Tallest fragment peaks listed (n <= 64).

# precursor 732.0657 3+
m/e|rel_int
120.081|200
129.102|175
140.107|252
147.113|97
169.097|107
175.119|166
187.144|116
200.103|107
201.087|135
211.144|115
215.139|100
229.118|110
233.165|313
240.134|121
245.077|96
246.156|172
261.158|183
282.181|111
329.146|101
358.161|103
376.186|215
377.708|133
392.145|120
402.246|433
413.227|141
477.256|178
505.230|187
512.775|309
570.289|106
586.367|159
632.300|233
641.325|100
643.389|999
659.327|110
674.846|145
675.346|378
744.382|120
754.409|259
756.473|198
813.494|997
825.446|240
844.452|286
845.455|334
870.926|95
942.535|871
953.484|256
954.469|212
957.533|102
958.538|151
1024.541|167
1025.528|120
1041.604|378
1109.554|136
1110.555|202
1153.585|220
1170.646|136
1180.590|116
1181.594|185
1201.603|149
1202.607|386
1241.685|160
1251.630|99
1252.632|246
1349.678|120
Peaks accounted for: 175.119 [y1 +R], 246.156 [y2 +A], 402.246 [y4 +GV], 586.367 [y5 +K[+56.0262]], 643.389 [y6 +G], 756.473 [y7 +L], 813.494 [y8 +G], 942.535 [y9 +E], 1041.604 [y10 +V], 1170.646 [y11 +E], 1241.685 [y12 +A], 570.289 [b5], 754.409 [b6 +K[+56.0262]], 377.708 [b6++], 825.446 [b7 +A], 413.227 [b7++], 477.256 [b8++ +Q], 1024.541 [b9 +A], 512.775 [b9++], 1153.585 [b10 +E], 200.103 [internal AQ], 201.087 [internal AE], 229.118 [internal EV], 329.146 [internal AEQ], 358.161 [internal EVE]
Suggested sequence: IAEQQK[+56.0262]AQAEVEGLGK[+56.0262]GVAR
Probability correct: 90%
Other possibilities: none
Modified residues: propionylation on K6 and propionylation on K16; Elemental formula: C94H160N28O32; Calculated mass: 2193.1753 Da; Explained intensity: 51%; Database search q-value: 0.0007; Protein: Plectin (PLEC, Q15149); Position in protein: 1160-1179; Taxon: Homo sapiens; Observed mass: 2193.175 Da; Order not fixed by the main ion series: I1-Q5, G17-V18

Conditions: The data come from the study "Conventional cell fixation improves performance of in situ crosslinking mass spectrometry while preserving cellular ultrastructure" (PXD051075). Species listed for the study: Escherichia coli and Homo sapiens. Digestion was done with trypsin. Setup: Orbitrap Eclipse, HCD.